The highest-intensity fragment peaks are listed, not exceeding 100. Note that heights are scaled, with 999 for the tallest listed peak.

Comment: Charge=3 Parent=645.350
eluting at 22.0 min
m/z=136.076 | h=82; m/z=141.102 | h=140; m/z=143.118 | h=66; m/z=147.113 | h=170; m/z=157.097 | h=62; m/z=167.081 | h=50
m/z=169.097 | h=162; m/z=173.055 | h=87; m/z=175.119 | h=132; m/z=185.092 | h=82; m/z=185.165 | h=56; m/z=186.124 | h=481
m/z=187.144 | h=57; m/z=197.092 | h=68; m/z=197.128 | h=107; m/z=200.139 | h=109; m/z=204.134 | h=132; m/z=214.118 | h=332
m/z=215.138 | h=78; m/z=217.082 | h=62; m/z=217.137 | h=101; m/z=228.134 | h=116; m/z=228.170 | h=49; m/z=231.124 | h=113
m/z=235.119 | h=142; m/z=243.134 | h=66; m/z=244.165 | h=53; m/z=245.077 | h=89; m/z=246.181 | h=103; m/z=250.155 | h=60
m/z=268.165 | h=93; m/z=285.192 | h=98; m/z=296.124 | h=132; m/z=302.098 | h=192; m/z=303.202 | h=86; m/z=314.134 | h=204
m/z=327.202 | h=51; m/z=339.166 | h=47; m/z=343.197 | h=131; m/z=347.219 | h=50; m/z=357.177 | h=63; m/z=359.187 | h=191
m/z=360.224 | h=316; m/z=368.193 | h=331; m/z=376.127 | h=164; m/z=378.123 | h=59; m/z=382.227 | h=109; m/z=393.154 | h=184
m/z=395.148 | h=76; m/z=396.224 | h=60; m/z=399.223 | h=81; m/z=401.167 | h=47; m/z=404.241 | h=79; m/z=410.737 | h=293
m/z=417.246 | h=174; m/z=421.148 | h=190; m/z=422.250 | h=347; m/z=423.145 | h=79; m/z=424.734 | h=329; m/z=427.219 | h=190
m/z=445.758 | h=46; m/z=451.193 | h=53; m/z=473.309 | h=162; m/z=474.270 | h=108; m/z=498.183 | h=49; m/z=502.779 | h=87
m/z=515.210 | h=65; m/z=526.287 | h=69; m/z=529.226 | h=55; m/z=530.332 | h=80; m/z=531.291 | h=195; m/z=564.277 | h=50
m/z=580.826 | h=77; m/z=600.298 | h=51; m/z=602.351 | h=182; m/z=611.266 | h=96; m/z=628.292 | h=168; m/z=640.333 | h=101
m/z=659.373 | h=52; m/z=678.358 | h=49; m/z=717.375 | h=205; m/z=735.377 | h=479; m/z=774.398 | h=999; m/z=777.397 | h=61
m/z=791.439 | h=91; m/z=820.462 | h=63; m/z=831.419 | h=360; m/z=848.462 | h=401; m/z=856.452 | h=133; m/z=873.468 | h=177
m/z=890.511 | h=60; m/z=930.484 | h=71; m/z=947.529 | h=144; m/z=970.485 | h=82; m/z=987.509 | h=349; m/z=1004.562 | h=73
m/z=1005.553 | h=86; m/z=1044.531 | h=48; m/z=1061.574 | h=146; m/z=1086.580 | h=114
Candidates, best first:
#1 (+57.02)-VKHPSEIVNVGDEINVK (leaning, 80%)
#2 VK(+57.02)HPSEIVNVGDEINVK (doubtful, 10%)
Source protein: 30S ribosomal protein S1 (rpsA, B6EIY0)
Organism: Aliivibrio salmonicida
Peak annotations for the first candidate: [(147.113, "y1"), (157.097, "b1"), (167.081, "internal PS-H2O"), (173.055, "internal GD"), (185.092, "internal PS"), (186.124, "internal VN-CO"), (200.139, "internal IN-CO"), (214.118, "internal VN"), (215.138, "internal EI-CO"), (217.082, "internal SE"), (228.134, "internal IN"), (228.170, "y2-H2O"), (235.119, "internal HP"), (243.134, "internal EI"), (245.077, "internal DE"), (246.181, "y2"), (268.165, "b2-NH3"), (285.192, "b2"), (296.124, "internal PSE-H2O"), (302.098, "internal GDE"), (314.134, "internal PSE"), (327.202, "internal IVN"), (339.166, "internal EIN-H2O"), (343.197, "y3-NH3"), (357.177, "internal EIN"), (360.224, "y3"), (368.193, "b6^2+"), (401.167, "internal VGDE"), (404.241, "b3-H2O"), (422.250, "b3"), (424.734, "b7^2+"), (427.219, "internal PSEI"), (451.193, "internal HPSE"), (473.309, "y4"), (474.270, "b8^2+"), (526.287, "internal PSEIV"), (531.291, "b9^2+"), (580.826, "b10^2+"), (602.351, "y5"), (640.333, "internal PSEIVN"), (717.375, "y6"), (735.377, "b6"), (774.398, "y7"), (820.462, "a7"), (848.462, "b7"), (873.468, "y8"), (947.529, "b8"), (970.485, "y9-NH3"), (987.509, "y9"), (1061.574, "b9"), (1086.580, "y10")]

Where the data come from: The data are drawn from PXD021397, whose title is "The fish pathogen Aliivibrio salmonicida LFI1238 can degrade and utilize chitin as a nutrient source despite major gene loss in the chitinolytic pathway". This sample is of Aliivibrio salmonicida LFI1238 origin. The sample: strain: LFI1238; medium: minimal medium with 1% beta-chitin as sole carbon source; time: mid-exponential phase. Proteins were digested with trypsin. Fragment spectra were generated by HCD and measured on Q Exactive.